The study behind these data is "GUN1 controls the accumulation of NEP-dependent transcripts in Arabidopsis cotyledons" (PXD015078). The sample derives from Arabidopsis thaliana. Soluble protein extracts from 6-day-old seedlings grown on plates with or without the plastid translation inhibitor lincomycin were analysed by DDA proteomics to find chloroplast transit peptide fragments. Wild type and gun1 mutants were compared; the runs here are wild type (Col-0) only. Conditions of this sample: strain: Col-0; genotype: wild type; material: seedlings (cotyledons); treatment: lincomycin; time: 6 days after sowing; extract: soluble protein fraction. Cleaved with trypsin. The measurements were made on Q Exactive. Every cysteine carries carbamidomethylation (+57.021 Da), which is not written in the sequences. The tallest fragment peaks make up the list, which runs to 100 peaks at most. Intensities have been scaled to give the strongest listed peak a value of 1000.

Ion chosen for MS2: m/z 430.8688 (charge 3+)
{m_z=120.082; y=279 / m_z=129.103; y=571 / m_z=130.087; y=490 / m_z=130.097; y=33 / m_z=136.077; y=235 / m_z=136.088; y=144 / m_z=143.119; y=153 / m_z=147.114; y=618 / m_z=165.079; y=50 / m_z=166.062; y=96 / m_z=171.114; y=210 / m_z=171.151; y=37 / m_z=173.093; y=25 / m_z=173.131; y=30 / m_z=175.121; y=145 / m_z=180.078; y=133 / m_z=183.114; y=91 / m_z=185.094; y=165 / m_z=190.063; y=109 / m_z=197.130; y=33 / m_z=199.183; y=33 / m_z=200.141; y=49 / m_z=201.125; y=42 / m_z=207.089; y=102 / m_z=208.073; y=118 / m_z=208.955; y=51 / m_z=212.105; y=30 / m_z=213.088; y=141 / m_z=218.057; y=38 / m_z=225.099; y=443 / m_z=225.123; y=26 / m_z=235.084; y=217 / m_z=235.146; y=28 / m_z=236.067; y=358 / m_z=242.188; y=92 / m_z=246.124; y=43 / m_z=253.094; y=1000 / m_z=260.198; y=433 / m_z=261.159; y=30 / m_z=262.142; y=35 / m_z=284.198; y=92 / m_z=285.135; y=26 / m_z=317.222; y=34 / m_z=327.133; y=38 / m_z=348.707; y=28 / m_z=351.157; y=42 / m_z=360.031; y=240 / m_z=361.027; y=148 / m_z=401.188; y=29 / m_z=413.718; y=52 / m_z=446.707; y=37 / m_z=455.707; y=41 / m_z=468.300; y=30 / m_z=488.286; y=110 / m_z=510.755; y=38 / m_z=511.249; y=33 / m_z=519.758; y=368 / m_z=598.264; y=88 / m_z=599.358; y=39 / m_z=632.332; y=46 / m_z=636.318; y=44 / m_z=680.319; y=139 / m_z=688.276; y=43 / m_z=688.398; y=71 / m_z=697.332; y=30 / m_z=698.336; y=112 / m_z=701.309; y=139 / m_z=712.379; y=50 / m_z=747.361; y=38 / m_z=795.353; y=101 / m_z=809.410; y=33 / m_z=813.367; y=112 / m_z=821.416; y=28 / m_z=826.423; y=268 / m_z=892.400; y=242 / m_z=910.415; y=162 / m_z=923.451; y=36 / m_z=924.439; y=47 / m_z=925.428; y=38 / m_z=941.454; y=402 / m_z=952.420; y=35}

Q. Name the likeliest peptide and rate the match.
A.
  DHPDNFRFDK (99%)

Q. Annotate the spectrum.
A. immonium F = 120.082, y1-18 = 129.103, y1-17 = 130.087, y1 = 147.114, int. PD-28 = 185.094, int. PD = 213.088, a2 = 225.099, b2-18 = 235.084, b2 = 253.094, y2 = 262.142, int. PDN = 327.133, y6^2 = 413.718, y8-18^2 = 510.755, y8-17^2 = 511.249, y8^2 = 519.758, y5 = 712.379, y6-17 = 809.410, y6 = 826.423, y7-18 = 923.451, y7 = 941.454

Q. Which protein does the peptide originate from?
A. Ferredoxin--NADP reductase, root isozyme 2, chloroplastic (RFNR2, Q9S9P8), residues 291 to 300; the same sequence is also encoded elsewhere (other genes: 2).